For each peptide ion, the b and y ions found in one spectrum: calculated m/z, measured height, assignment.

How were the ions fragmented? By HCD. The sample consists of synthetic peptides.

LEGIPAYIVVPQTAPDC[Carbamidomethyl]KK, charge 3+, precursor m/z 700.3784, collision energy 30
147.113	2	y1
243.134	41	b2
300.155	70	b3
413.239	10	b4
435.238	7	y3
522.761	21	y9++
572.295	3	y10++
647.318	22	y5
718.355	11	y6
744.393	7	b7
759.903	5	y13++
819.403	11	y7
843.948	42	y15++
857.477	5	b8
929.001	2	y17++
947.461	2	y8
956.545	2	b9
1044.514	100	y9
1143.583	22	y10
1242.651	15	y11
1355.735	5	y12

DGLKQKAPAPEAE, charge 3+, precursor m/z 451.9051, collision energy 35
148.060	100	y1
173.056	3	b2
219.098	30	y2
286.140	6	b3
371.216	3	b7++
414.235	2	b4
419.743	9	b8++
445.193	3	y4
455.261	42	b9++
503.788	7	b10++
542.293	6	b5
568.309	18	b11++
603.828	4	b12++
670.388	3	b6
741.425	7	b7
838.478	2	b8
909.515	7	b9

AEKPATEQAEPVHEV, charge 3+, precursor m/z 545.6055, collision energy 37
118.086	3	y1
201.087	34	b2
290.658	25	y5++
299.663	2	b6++
329.182	4	b3
355.179	8	y6++
364.185	8	b7++
384.188	100	y3
426.235	3	b4
428.214	5	b8++
463.733	2	b9++
483.256	11	y4
497.272	8	b5
528.254	4	b10++
580.309	84	y5
598.320	15	b6
626.314	2	b12++
653.817	2	y12++
709.352	19	y6
717.865	2	y13++
727.362	20	b7
780.389	16	y7
782.386	1	y14++
855.421	11	b8
908.447	3	y8
926.458	4	b9

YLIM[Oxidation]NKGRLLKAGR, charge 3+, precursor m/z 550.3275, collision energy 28
175.119	8	y1
277.155	30	b2
303.178	2	y3
390.239	3	b3
431.272	7	y4
435.785	12	y8++
496.771	3	b8++
499.833	4	y9++
553.313	3	b9++
556.854	22	y10++
609.855	4	b10++
630.372	48	y11++
657.441	2	y6
686.914	100	y12++
737.932	2	b13++
743.456	15	y13++

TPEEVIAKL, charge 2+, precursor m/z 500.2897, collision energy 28
132.102	7	y1
199.108	15	b2
260.197	15	y2
328.150	6	b3
331.234	12	y3
434.742	5	b8++
444.318	9	y4
449.766	100	y8++
457.193	10	b4
543.386	7	y5
556.261	14	b5
669.345	13	b6
672.429	13	y6
740.383	16	b7
801.472	26	y7
868.477	2	b8
898.524	9	y8

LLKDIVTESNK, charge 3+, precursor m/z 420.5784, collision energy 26
147.113	3	y1
227.175	6	b2
261.156	5	y2
289.643	14	y5++
339.177	1	y6++
341.729	1	b6++
348.188	24	y3
392.252	2	b7++
470.297	12	b4
477.230	21	y4
517.280	16	y9++
573.822	12	y10++
578.278	100	y5
583.381	48	b5
677.346	5	y6
682.450	9	b6
905.457	6	y8